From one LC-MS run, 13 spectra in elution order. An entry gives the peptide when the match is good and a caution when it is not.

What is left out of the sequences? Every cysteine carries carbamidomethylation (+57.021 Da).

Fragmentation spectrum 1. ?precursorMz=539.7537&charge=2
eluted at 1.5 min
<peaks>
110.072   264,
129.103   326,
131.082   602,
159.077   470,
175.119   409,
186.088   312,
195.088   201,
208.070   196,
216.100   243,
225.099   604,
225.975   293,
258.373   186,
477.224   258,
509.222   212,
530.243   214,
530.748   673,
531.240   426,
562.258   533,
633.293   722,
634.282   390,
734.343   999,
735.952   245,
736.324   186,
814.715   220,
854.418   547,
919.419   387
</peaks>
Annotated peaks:
- y1, 175.119
- y5, 562.258
- y6, 633.293
- y7, 734.343
- y9, 919.419
- b2, 159.077
- b3, 216.100
- a2, 131.082
- p-H2O 2+, 530.243
- internal-GQ, 186.088
- p-H2O 2+ 13C, 530.748
Possible peptides:
- SAGQTASDNAR as its M+1 isotope (confident, 99%)
Calculated monoisotopic mass: 1076.4847 Da | Bond coverage: 6 of 10 | Observed mass: 1077.493 Da (M+1 peak)

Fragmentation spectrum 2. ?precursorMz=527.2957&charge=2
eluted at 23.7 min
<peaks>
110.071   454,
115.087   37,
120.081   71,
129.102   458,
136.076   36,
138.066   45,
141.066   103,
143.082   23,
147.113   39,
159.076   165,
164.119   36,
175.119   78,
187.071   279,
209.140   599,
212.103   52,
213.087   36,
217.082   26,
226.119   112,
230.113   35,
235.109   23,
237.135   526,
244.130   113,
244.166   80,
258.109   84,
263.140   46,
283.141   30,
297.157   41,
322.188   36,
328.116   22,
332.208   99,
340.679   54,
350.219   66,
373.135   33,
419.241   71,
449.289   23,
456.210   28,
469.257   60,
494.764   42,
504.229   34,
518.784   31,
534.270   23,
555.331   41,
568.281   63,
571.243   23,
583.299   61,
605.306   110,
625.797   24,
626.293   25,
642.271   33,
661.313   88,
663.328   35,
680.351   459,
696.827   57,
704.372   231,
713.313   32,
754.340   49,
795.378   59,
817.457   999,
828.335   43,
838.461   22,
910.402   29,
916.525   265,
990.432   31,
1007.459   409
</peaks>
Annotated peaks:
- y2, 263.140
- y3, 419.241
- y4, 534.270
- y5, 605.306
- y6, 704.372
- y7, 817.457
- y8, 916.525
- b2, 237.135
- b3, 350.219
- b4, 449.289
- b3-H2O, 332.208
- a2, 209.140
- p-NH3 2+, 518.784
- internal-AD-CO, 159.076
- internal-AD, 187.071
- H immonium, 110.071
- F immonium, 120.081
Possible peptides:
- HVLVADRPF (confident, 99%)
Calculated monoisotopic mass: 1052.5767 Da | Bond coverage: 7 of 8 | Observed mass: 1052.577 Da

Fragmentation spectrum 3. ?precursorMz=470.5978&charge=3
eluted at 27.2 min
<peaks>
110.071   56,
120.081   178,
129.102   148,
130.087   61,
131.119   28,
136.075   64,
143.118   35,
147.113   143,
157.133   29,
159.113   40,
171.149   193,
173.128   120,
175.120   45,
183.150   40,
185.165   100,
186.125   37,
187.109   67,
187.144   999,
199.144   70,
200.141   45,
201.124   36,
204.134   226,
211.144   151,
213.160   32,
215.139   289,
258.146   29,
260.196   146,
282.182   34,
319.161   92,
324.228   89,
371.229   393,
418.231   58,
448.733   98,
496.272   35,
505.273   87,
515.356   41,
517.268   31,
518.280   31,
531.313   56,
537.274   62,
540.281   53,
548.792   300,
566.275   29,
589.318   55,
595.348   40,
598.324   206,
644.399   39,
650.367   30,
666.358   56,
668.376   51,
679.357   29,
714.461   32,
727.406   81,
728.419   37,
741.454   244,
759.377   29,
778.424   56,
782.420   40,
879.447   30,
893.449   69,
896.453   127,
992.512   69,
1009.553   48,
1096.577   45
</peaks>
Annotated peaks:
- y1, 147.113
- y2, 204.134
- y3, 319.161
- y4, 418.231
- y5, 531.313
- y6, 668.376
- y7, 782.420
- y8, 896.453
- y8 2+, 448.733
- y9, 1009.553
- y9 2+, 505.273
- y10, 1096.577
- y10 2+, 548.792
- y11 2+, 598.324
- b2, 215.139
- y1-H2O, 129.102
- y1-NH3, 130.087
- y2-H2O, 186.125
- y2-NH3, 187.109
- y9-NH3, 992.512
- y10-NH3 2+, 540.281
- y11-H2O 2+, 589.318
- a2, 187.144
- internal-SI-CO, 173.128
- internal-LV-CO, 185.165
- internal-SI, 201.124
- internal-LV, 213.160
- H immonium, 110.071
Possible peptides:
- TLVSINNHLVN[Deamidated]GK (confident, 99%)
Calculated monoisotopic mass: 1408.7674 Da | Bond coverage: 11 of 12 | Observed mass: 1408.772 Da

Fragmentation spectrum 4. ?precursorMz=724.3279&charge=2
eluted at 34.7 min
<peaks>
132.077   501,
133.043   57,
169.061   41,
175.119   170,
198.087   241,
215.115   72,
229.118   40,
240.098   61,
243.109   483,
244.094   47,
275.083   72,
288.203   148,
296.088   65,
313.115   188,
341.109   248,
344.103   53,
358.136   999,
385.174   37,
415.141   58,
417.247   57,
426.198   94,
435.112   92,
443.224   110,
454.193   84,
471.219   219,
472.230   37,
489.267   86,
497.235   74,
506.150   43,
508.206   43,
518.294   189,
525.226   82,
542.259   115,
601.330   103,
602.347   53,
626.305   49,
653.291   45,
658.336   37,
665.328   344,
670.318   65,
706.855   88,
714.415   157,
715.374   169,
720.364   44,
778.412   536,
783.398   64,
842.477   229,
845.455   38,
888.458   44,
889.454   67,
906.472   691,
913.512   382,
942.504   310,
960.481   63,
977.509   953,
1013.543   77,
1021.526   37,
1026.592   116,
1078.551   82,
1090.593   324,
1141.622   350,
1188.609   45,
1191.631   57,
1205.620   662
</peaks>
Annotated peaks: none
Possible peptides: none found
Observed mass: 1446.641 Da

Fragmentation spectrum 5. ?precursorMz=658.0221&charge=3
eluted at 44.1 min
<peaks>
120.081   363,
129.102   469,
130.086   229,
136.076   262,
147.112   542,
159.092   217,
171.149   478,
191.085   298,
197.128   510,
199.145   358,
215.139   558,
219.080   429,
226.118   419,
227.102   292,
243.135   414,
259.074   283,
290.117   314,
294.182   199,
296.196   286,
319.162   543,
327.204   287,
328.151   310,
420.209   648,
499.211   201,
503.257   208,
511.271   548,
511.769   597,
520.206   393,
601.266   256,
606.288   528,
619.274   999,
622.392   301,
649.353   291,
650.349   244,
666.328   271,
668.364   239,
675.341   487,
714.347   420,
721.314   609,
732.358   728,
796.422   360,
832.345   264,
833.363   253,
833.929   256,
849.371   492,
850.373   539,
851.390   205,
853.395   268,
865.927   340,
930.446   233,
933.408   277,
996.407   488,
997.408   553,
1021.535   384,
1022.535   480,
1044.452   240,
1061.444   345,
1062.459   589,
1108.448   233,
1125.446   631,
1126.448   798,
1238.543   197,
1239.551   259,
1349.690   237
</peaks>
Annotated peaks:
- y1, 147.112
- y6, 649.353
- y7, 796.422
- y9, 1022.535
- y9 2+, 511.769
- y12 2+, 675.341
- b2, 199.145
- b3, 327.204
- b6, 622.392
- y1-H2O, 129.102
- y1-NH3, 130.086
- y9-NH3 2+, 503.257
- y12-H2O 2+, 666.328
- a2, 171.149
- internal-PVV, 296.196
- internal-PET, 328.151
- F immonium, 120.081
Possible peptides:
- VVQPVVPETPQ[Deamidated]FTSTNVK as its M+1 isotope (tentative, 55%)
- VVQPVVPETPQFTSTNVK as its M+2 isotope (doubtful, 35%)
Observed mass: 1971.044 Da (M+1 peak)

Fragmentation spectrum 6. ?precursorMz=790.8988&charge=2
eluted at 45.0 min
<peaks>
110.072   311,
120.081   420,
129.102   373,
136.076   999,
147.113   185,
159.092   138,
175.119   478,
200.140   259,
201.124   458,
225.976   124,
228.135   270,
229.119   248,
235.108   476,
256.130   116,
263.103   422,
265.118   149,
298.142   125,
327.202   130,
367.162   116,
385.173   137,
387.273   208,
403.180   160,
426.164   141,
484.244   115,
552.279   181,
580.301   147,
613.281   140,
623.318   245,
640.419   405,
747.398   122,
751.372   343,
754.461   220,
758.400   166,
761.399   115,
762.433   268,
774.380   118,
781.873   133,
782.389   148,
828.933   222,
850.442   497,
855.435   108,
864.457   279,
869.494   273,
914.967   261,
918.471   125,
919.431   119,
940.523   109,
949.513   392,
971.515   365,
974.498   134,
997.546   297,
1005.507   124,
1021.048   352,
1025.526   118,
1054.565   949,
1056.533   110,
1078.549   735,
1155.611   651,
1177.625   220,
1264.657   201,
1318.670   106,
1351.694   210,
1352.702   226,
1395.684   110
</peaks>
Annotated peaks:
- y1, 175.119
- y4, 552.279
- y5, 623.318
- y6, 751.372
- y7, 850.442
- y8, 949.513
- y9, 1078.549
- y10, 1177.625
- y11, 1264.657
- y12, 1351.694
- b2, 229.119
- b4, 403.180
- b3-H2O, 298.142
- b4-H2O, 385.173
- b5-H2O, 484.244
- b6-H2O, 613.281
- a2, 201.124
- internal-VVQ, 327.202
- Y immonium, 136.076
- y12 13C, 1352.702
Possible peptides:
- EVSSVEVVQAYVDR as its M+1 isotope (fairly confident, 90%)
Calculated monoisotopic mass: 1578.7890 Da | Bond coverage: 10 of 13 | Observed mass: 1579.783 Da (M+1 peak)

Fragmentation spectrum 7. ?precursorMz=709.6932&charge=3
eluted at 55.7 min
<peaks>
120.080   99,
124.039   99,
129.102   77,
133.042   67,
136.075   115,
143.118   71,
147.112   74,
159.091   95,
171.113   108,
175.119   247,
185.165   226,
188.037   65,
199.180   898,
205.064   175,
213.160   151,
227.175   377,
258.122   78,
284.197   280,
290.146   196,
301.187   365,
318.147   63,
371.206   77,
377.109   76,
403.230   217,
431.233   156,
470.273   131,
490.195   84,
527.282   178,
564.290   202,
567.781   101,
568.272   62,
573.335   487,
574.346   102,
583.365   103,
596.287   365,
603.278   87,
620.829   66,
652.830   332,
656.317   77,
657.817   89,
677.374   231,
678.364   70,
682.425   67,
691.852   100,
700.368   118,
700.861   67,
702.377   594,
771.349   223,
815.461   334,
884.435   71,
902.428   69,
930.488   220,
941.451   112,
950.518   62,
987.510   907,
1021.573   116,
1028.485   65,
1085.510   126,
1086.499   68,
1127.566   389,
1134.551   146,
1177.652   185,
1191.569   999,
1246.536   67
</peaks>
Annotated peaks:
- y1, 147.112
- y3, 301.187
- y5, 527.282
- y6, 656.317
- y7, 771.349
- y8, 884.435
- y9, 941.451
- y10, 1028.485
- y11, 1085.510
- b2, 213.160
- b3, 284.197
- b4, 470.273
- b5, 583.365
- b6, 682.425
- y1-H2O, 129.102
- a2, 185.165
- C(cam) immonium, 133.042
- W immonium, 159.091
Possible peptides:
- LVAWIVAQCGSGIDEPEPGK as its M+1 isotope (confident, 99%)
Calculated monoisotopic mass: 2125.0514 Da | Bond coverage: 14 of 19 | Observed mass: 2126.058 Da (M+1 peak)

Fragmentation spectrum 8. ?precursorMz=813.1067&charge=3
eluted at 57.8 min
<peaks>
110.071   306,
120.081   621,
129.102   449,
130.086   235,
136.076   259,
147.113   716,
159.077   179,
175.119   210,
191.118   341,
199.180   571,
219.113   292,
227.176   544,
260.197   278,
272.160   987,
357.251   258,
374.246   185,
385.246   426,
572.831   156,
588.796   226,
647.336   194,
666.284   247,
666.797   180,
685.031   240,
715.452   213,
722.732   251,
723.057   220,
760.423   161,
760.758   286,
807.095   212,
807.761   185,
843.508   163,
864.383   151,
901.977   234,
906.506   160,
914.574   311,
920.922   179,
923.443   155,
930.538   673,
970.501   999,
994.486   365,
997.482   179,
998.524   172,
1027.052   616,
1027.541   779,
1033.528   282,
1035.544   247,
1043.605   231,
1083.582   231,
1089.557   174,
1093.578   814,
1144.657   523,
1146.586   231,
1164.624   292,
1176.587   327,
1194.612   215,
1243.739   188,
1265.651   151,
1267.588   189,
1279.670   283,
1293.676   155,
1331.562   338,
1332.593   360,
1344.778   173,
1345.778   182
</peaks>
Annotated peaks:
- y1, 147.113
- y2, 260.197
- y8, 914.574
- y9, 1043.605
- y10, 1144.657
- y10 2+, 572.831
- y11, 1243.739
- y12, 1344.778
- y16 2+, 901.977
- y17 2+, 970.501
- y18 2+, 1027.052
- y19 2+, 1083.582
- y19 3+, 722.732
- y20 3+, 760.423
- b2, 159.077
- b3, 272.160
- b4, 385.246
- b9, 994.486
- b11, 1194.612
- b12, 1293.676
- b12 2+, 647.336
- b20 2+, 1089.557
- y1-H2O, 129.102
- y1-NH3, 130.086
- b11-H2O, 1176.587
- b11-H2O 2+, 588.796
- a4, 357.251
- p-H2O 3+, 807.095
- internal-LI-CO, 199.180
- internal-LI, 227.176
- H immonium, 110.071
- y20 3+ 13C, 760.758
- y12 13C, 1345.778
Possible peptides:
- SALILHDDEVTVTEDKLNALIK (confident, 99%)
Calculated monoisotopic mass: 2436.3112 Da | Bond coverage: 13 of 21 | Observed mass: 2436.298 Da

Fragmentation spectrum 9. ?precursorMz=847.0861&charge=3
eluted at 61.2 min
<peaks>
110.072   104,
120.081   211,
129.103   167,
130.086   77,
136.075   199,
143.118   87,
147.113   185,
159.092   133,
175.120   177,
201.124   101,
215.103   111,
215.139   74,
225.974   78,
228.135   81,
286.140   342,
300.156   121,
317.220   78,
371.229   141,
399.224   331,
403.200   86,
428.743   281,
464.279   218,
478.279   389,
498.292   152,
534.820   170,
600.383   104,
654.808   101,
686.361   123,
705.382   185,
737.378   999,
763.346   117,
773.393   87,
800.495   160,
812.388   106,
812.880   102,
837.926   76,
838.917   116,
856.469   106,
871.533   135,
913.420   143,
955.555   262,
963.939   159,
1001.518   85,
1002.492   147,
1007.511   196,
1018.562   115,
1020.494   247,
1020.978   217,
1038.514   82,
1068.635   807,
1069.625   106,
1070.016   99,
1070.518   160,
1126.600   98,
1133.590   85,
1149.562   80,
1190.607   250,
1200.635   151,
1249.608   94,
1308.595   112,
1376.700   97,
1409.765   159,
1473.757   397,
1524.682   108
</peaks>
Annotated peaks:
- y1, 147.113
- y6, 686.361
- y7, 773.393
- y9, 1007.511
- y12, 1308.595
- y12 2+, 654.808
- y14, 1524.682
- y15 2+, 812.388
- y17 2+, 913.420
- y18 2+, 963.939
- y19 2+, 1020.494
- y20 2+, 1070.016
- b2, 215.103
- b3, 286.140
- b4, 399.224
- b5, 498.292
- y1-H2O, 129.103
- y1-NH3, 130.086
- y2-NH3, 201.124
- a4, 371.229
- internal-DAL, 300.156
- internal-TMAV, 403.200
- H immonium, 110.072
- W immonium, 159.092
- y20 2+ 13C, 1070.518
Possible peptides:
- VDALVITMAVTDGDEPHSPAWNAK as its M+2 isotope (confident, 99%)
Calculated monoisotopic mass: 2536.2268 Da | Bond coverage: 13 of 23 | Observed mass: 2538.236 Da (M+2 peak)

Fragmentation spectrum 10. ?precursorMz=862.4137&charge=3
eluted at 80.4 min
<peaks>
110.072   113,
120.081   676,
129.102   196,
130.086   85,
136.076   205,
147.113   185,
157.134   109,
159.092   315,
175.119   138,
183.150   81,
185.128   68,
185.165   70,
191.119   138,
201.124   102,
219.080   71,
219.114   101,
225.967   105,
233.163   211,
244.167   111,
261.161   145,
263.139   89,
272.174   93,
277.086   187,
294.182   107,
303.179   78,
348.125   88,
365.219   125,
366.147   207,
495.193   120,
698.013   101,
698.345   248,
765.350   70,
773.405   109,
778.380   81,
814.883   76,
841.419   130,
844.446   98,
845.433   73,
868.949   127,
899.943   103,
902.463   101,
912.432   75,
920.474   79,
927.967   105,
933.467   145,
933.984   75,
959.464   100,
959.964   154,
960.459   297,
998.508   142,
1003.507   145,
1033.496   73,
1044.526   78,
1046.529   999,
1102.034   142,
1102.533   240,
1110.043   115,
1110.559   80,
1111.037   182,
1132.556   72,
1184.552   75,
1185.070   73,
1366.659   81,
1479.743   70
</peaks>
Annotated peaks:
- y1, 175.119
- y2, 303.179
- y6, 773.405
- y7, 902.463
- y8, 1003.507
- y9, 1132.556
- y11, 1366.659
- y12, 1479.743
- y18 2+, 1033.496
- F immonium, 120.081
Possible peptides:
- EEIFGPVM[Oxidation]SVLSFETEEEVLQR as its M+1 isotope (fairly confident, 85%)
Calculated monoisotopic mass: 2583.2414 Da | Bond coverage: 9 of 21 | Observed mass: 2584.219 Da (M+1 peak)

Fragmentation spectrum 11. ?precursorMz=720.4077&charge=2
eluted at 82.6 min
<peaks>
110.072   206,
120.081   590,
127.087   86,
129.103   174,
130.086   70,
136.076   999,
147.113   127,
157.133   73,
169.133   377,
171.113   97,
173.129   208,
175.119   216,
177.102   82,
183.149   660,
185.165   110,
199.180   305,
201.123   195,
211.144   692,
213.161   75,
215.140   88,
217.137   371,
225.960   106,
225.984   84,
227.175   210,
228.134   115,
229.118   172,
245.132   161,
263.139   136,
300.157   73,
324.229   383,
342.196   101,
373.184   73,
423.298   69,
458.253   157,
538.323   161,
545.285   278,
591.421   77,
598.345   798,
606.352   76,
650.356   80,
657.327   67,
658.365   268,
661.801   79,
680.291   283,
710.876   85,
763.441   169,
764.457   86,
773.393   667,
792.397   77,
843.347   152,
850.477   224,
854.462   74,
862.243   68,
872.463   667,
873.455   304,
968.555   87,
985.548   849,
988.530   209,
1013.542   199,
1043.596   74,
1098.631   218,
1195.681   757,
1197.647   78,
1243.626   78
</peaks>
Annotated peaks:
- y1, 175.119
- y3, 458.253
- y4, 545.285
- y5, 658.365
- y6, 773.393
- y7, 872.463
- y8, 985.548
- y9, 1098.631
- y10, 1195.681
- y10 2+, 598.345
- b2, 245.132
- a2, 217.137
- internal-PLL, 324.229
- internal-PLLV, 423.298
- internal-PLLVD, 538.323
Possible peptides:
- LMPLLVDLSPWR (confident, 99%)
Calculated monoisotopic mass: 1438.8006 Da | Bond coverage: 9 of 11 | Observed mass: 1438.801 Da

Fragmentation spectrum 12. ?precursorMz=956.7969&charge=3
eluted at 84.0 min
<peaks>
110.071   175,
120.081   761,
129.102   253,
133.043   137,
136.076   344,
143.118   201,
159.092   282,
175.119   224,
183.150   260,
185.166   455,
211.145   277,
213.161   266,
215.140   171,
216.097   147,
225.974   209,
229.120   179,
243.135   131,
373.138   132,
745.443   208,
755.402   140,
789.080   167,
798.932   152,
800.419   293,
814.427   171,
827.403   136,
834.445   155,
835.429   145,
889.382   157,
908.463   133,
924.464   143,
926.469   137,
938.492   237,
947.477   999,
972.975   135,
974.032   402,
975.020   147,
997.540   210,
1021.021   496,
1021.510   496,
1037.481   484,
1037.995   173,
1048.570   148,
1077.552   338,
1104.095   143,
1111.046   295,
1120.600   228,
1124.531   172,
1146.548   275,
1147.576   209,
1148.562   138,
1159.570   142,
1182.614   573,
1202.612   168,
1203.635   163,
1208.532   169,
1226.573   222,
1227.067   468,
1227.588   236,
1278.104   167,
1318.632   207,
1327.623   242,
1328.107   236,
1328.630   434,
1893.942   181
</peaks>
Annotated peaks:
- y1, 175.119
- y7, 745.443
- y10, 1120.600
- y14 2+, 798.932
- y15 2+, 834.445
- y18 2+, 1037.481
- y19 2+, 1111.046
- y21 2+, 1226.573
- y23 2+, 1327.623
- b2, 213.161
- b20 2+, 1146.548
- y23-H2O 2+, 1318.632
- a2, 185.166
- H immonium, 110.071
- F immonium, 120.081
- C(cam) immonium, 133.043
- y21 2+ 13C, 1227.067
Possible peptides:
- LVTTCAFMCDAPIHEIFDGIGLMVR as its M+2 isotope (leaning, 75%)
Observed mass: 2867.369 Da (M+2 peak)

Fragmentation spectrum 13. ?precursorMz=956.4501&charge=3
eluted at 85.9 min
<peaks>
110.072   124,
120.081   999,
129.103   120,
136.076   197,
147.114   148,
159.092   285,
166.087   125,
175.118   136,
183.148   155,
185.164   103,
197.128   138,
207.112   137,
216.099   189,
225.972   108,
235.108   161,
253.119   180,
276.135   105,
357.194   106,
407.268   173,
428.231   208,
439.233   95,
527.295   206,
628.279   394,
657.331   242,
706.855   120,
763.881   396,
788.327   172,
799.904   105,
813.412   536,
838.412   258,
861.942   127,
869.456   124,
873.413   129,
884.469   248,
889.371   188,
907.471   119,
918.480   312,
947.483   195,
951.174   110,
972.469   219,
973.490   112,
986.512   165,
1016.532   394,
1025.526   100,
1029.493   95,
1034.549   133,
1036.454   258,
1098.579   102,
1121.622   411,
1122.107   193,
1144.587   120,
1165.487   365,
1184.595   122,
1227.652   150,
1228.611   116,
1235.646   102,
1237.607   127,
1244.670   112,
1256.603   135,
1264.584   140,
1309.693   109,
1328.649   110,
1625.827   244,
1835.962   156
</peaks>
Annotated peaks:
- y1, 175.118
- y3, 439.233
- y6, 788.327
- y7, 889.371
- y8, 1036.454
- y9, 1165.487
- b3, 357.194
- b4, 428.231
- b5, 527.295
- b9-H2O, 907.471
- F immonium, 120.081
- Y immonium, 136.076
- W immonium, 159.092
Possible peptides:
- GLWAVVNNAGVSTFGEVEFTSM[Oxidation]DTYR as its M+1 isotope (leaning, 70%)
- GLWAVVN[Deamidated]NAGVSTFGEVEFTSM[Oxidation]DTYR (doubtful, 10%)
- GLWAVVNN[Deamidated]AGVSTFGEVEFTSM[Oxidation]DTYR (doubtful, 10%)
Observed mass: 2866.328 Da (M+1 peak)

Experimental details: Taxonomy: Scophthalmus maximus. The sample: material: liver lipid droplets; time: 48 hours post-injection; treatment: PBS injection (control). Digestion: trypsin. For these measurements the instrument was Q Exactive HF and fragmentation was done by HCD.